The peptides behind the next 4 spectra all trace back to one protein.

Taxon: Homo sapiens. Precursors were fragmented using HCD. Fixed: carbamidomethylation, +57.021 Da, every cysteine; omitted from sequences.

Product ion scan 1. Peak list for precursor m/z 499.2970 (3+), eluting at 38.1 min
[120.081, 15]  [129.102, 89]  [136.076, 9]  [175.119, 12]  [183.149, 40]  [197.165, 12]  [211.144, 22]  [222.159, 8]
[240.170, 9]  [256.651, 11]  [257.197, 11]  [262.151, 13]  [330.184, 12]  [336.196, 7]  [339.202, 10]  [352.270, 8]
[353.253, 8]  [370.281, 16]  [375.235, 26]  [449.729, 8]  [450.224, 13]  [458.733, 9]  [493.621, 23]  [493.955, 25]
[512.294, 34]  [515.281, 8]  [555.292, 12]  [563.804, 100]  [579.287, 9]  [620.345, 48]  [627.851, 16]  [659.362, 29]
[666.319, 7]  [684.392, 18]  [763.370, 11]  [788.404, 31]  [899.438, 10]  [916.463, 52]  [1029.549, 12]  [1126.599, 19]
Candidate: KKLPIQEFHLSR, probability 99%
Peak assignments: 175.119 = y1 | 262.151 = y2 | 375.235 = y3 | 512.294 = y4 | 256.651 = y4(2+) | 659.362 = y5 | 330.184 = y5(2+) | 788.404 = y6 | 916.463 = y7 | 458.733 = y7(2+) | 1029.549 = y8 | 515.281 = y8(2+) | 1126.599 = y9 | 563.804 = y9(2+) | 620.345 = y10(2+) | 684.392 = y11(2+) | 257.197 = b2 | 129.102 = b2(2+) | 370.281 = b3 | 899.438 = y7-17 | 449.729 = y7-18(2+) | 450.224 = y7-17(2+) | 555.292 = y9-17(2+) | 240.170 = b2-17 | 352.270 = b3-18 | 353.253 = b3-17 | 493.621 = prec-17(3+) | 183.149 = LP-28 internal | 211.144 = LP internal | 339.202 = PIQ internal | 120.081 = imm. F | 493.955 = prec-17(3+)+i

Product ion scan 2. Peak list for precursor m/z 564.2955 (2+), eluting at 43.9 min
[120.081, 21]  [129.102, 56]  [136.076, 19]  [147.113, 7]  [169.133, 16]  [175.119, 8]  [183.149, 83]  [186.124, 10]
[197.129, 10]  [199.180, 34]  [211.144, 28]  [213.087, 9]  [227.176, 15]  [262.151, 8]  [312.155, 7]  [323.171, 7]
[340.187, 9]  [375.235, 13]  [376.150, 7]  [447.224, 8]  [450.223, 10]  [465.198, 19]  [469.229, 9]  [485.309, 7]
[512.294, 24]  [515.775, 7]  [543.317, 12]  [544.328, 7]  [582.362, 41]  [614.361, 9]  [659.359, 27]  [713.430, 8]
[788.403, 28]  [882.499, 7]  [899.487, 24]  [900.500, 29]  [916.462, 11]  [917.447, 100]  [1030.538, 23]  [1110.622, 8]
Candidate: PIQ(+0.98)EFHLSR, probability 99%
Peak assignments: 175.119 = y1 | 262.151 = y2 | 375.235 = y3 | 512.294 = y4 | 659.359 = y5 | 788.403 = y6 | 917.447 = y7 | 1030.538 = y8 | 211.144 = b2 | 340.187 = b3 | 469.229 = b4 | 450.223 = y7-18(2+) | 183.149 = a2 | 120.081 = imm. F

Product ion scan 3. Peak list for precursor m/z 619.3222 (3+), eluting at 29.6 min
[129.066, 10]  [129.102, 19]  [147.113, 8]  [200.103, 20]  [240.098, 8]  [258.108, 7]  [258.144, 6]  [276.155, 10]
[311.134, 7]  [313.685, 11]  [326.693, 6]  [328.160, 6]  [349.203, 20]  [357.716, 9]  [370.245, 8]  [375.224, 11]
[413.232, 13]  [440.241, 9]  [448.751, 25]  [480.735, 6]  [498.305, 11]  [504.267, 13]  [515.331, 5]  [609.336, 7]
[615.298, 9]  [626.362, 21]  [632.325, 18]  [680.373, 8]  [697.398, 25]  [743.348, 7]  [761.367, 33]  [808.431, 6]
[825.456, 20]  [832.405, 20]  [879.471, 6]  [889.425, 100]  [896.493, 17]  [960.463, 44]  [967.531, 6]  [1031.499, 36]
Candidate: KQLQQAQAAGAEQEVEK, probability 99%
Peak assignments: 147.113 = y1 | 276.155 = y2 | 375.224 = y3 | 504.267 = y4 | 632.325 = y5 | 761.367 = y6 | 832.405 = y7 | 889.425 = y8 | 960.463 = y9 | 480.735 = y9(2+) | 1031.499 = y10 | 370.245 = b3 | 498.305 = b4 | 626.362 = b5 | 313.685 = b5(2+) | 697.398 = b6 | 349.203 = b6(2+) | 825.456 = b7 | 413.232 = b7(2+) | 896.493 = b8 | 448.751 = b8(2+) | 967.531 = b9 | 129.102 = y1-18 | 258.144 = y2-18 | 615.298 = y5-17 | 609.336 = b5-17 | 680.373 = b6-17 | 808.431 = b7-17 | 879.471 = b8-17 | 440.241 = b8-17(2+) | 129.066 = AG internal | 200.103 = QA internal | 240.098 = EQ-18 internal | 258.108 = EQ internal | 328.160 = QQA internal

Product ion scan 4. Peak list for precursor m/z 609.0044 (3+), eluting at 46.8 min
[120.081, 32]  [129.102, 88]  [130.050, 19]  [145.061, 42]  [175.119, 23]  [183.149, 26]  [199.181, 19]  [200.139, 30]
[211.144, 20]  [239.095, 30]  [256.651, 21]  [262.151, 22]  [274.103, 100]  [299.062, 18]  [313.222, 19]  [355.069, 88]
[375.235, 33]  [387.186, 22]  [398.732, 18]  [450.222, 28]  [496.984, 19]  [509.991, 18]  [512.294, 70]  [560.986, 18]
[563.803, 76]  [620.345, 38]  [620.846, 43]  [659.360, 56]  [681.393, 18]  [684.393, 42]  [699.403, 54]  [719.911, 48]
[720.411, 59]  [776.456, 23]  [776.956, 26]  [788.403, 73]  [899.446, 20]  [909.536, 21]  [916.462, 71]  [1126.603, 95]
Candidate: (+42.01)-SEAKKLPIQEFHLSR, probability 95%
Peak assignments: 175.119 = y1 | 262.151 = y2 | 375.235 = y3 | 512.294 = y4 | 256.651 = y4(2+) | 659.360 = y5 | 788.403 = y6 | 916.462 = y7 | 1126.603 = y9 | 563.803 = y9(2+) | 620.345 = y10(2+) | 684.393 = y11(2+) | 130.050 = b1 | 699.403 = b6 | 398.732 = b7(2+) | 909.536 = b8 | 450.222 = y7-17(2+) | 681.393 = b6-18 | 183.149 = LP-28 internal | 200.139 = AK internal | 211.144 = LP internal | 120.081 = imm. F | 620.846 = y10(2+)+i

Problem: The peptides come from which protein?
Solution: Flap endonuclease 1 (FEN1, P39748).

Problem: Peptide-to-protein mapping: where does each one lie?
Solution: KQLQQAQAAGAEQEVEK (109-125), SEAKKLPIQEFHLSR (197-211), KKLPIQEFHLSR (200-211), PIQEFHLSR (203-211).

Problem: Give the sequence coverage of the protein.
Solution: Together they cover 32 out of 380 residues (8%).